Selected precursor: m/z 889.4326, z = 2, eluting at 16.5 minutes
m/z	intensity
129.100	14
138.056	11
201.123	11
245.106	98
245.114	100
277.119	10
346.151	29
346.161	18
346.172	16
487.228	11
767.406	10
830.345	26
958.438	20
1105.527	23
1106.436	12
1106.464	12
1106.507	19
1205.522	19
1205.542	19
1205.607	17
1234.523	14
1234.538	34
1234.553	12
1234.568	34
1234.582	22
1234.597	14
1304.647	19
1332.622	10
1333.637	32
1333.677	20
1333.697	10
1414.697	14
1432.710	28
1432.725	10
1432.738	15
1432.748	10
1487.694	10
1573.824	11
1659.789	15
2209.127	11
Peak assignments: 245.114 -> y2 +PE, 346.161 -> y3 +T, 958.438 -> b10, 1105.527 -> b11 +F, 1234.553 -> b12 +E, 1333.637 -> b13 +V, 1432.710 -> b14 +V, 1414.697 -> b14-H2O
Proposed peptides:
1) KPPSSGTSSEFEVVTPE: 0.90
Modifications: none
Theoretical neutral mass: 1776.8418 Da
Share of listed intensity explained: 30%
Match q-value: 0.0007
Protein: TNFAIP3-interacting protein 1 (TNIP1, Q15025)
Stretches of unproven order: K1-E10, P16-E17

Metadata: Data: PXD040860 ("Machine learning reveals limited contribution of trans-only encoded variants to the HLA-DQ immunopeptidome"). This sample is of Homo sapiens origin. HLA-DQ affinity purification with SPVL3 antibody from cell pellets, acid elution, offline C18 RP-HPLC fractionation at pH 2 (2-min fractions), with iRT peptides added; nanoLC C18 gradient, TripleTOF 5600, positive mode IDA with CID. No enzymatic digestion preceded the measurement of these peptides. MS/MS acquired on TripleTOF 5600.